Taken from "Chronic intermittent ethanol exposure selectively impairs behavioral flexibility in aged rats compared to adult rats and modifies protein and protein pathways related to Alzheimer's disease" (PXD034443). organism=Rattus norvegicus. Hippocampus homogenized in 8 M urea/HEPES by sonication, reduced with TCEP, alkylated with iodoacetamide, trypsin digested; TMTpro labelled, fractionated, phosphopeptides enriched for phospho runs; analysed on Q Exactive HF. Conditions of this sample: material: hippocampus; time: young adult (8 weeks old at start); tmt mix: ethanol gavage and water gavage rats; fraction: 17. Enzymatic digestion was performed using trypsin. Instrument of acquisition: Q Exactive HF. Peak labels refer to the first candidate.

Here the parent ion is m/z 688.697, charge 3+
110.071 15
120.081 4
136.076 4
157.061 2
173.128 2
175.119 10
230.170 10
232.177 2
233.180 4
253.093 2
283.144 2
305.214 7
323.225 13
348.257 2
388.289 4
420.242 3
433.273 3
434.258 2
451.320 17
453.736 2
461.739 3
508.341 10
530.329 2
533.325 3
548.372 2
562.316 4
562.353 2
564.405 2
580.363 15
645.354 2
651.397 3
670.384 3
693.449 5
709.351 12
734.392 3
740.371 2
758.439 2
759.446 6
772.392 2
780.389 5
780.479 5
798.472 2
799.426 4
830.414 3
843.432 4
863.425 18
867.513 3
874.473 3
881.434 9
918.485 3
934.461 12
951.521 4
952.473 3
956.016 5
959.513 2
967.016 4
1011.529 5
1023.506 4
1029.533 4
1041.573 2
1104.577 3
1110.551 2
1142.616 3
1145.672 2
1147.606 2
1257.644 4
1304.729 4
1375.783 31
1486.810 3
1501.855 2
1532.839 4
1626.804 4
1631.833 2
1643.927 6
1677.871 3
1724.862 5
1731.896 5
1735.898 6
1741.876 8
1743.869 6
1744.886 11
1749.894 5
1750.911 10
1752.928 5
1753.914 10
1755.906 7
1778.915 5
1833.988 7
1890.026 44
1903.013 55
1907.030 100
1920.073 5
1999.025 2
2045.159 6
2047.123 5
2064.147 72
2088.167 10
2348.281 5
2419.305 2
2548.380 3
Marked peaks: 175.119 [y1]; 772.392 [y7]; 843.432 [y8]; 1029.533 [y10]; 1142.616 [y11]; 1257.644 [y12]; 533.325 [b2]; 670.384 [b3]; 461.739 [b5²⁺]; 1011.529 [y10-H2O]; 1104.577 [b7-H2O]; 110.071 [immonium H]; 305.214 [tag ion]
Top candidate: (tmtpro)-VEHHDLSVAGLQSPDR, 90%
PTMs: a TMTpro tag on the N-terminus | Monoisotopic mass: 2063.0721 Da | Intensity explained: 9% | Backbone bonds with an ion: 8 of 15 | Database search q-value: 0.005 | Protein's organism: Rattus norvegicus | Neutral mass: 2063.069 Da | Order not shown by the fragments: V1-E2, S7-V8, G10-D15